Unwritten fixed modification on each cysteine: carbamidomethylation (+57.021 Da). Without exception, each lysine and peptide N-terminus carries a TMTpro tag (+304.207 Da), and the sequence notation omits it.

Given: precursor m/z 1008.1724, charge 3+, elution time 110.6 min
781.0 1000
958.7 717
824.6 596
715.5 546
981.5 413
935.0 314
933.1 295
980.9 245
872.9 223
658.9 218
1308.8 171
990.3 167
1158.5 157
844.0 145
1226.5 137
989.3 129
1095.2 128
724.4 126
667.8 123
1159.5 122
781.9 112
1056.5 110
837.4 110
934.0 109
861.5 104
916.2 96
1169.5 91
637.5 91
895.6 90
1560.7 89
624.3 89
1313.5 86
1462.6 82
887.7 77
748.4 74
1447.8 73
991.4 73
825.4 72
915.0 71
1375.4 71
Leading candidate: GSLSVEEQLSLISGCPNIQEAVEGAM, possible, 60%; alternatively another sequence or form, possible, 40%
What each peak is:
724.4,b11++
748.4,b5
781.0,b12++
824.6,b13++
844.0,b14-H2O++
933.1,b15++
981.5,b16++
1095.2,b18++
1158.5,y11
1159.5,y11 iso1
1308.8,b22++
1375.4,y13
1447.8,b11
1462.6,y14
1560.7,b12

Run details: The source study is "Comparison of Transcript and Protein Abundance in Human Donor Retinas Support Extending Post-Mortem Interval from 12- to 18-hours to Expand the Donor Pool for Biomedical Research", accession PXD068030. Taxon: Homo sapiens. Experimental condition: material: retina (macular punch inferior to fovea); mixed in multiplex: post-mortem interval 12 h and 18 h, 7 donors; fraction: high pH fraction 24% acetonitrile. Proteins were subjected to digestion with trypsin. How were the spectra acquired? On Orbitrap Eclipse, using CID. Fragment m/z values are accurate only to about 0.5.